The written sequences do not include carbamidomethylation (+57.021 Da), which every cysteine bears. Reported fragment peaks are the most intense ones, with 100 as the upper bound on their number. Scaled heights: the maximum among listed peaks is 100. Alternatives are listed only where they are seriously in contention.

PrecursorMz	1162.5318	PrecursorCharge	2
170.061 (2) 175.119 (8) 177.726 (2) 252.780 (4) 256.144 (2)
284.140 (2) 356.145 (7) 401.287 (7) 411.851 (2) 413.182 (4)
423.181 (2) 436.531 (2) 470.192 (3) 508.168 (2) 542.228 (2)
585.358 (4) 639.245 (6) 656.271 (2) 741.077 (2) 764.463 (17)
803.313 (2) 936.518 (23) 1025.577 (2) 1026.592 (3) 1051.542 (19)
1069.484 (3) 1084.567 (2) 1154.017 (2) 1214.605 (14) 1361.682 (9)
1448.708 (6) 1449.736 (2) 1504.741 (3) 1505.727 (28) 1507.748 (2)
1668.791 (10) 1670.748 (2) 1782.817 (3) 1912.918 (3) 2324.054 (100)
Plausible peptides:
  WPEENYGSFYN(deam)GDSYIILR (prob. 99%)
Molecular formula: C108H146N24O34 | Monoisotopic mass: 2323.0433 Da | Precursor error: +2.5 ppm | Matched intensity: 86% | Cleavages seen: 14 of 18 | Protein: Gelsolin-like domain-containing protein (NEMVEDRAFT_v1g243391, A7S7K4) | Neutral mass: 2323.049 Da | Stretches of unproven order: G12-D13, S14-I16
Peak identities:
175.119,y1
401.287,y3
764.463,y6
936.518,y8
1051.542,y9
1214.605,y10
1361.682,y11
1448.708,y12
1505.727,y13
1668.791,y14
1069.484,y18^2+
284.140,b2
413.182,b3
542.228,b4
656.271,b5
639.245,b5-17
256.144,a2
1154.017,p-17^2+
2324.054,p
356.145,int PEE
470.192,int PEEN

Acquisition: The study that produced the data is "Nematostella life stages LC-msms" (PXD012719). In terms of species, the sample is from Nematostella vectensis. Cleavage enzyme: trypsin. Data were collected on Q Exactive. These are deconvoluted peaks, so an ion of higher charge, the precursor included, can appear at its 1+ m/z.